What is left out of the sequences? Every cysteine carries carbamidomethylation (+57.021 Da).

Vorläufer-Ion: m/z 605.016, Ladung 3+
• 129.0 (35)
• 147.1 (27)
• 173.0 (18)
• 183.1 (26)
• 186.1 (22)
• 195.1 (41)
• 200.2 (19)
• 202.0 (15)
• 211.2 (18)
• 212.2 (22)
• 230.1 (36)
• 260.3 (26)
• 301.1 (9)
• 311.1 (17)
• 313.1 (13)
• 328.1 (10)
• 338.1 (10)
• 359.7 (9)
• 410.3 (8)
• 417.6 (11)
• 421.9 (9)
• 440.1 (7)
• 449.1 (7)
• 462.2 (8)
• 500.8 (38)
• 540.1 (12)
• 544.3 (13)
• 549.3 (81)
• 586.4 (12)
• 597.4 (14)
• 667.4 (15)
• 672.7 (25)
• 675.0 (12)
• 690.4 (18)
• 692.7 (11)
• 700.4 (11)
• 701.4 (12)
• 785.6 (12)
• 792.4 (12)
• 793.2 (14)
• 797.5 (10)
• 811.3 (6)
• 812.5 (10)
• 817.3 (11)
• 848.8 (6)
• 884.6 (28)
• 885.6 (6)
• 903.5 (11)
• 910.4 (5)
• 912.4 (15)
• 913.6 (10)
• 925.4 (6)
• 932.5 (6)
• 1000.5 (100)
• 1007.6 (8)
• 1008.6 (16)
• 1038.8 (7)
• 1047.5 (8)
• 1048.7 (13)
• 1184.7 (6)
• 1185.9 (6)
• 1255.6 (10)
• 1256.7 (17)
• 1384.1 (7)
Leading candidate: TQTVQAHYVLKGQVLK
Est. probability: 99%
Chemical formula: C82H137N23O23 | Intensity explained: 22% | Backbone bonds with an ion: 8 of 15 | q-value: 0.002 | Neutral mass: 1812.026 Da
Ion assignments:
147.1  y1
260.3  y2
544.3  y5
785.6  y7
884.6  y8
1184.7  y10
692.7  y12^2
462.2  y12^3
792.4  y14^2
230.1  b2
212.2  b2-18
313.1  b3-18
912.4  b8-17
885.6  y8 13C

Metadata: Taxon: Danio rerio. Cleaved with trypsin. Tandem mass spectra were obtained on LTQ Orbitrap by means of HCD fragmentation. Low-resolution MS/MS; allow 0.5 m/z on fragment masses.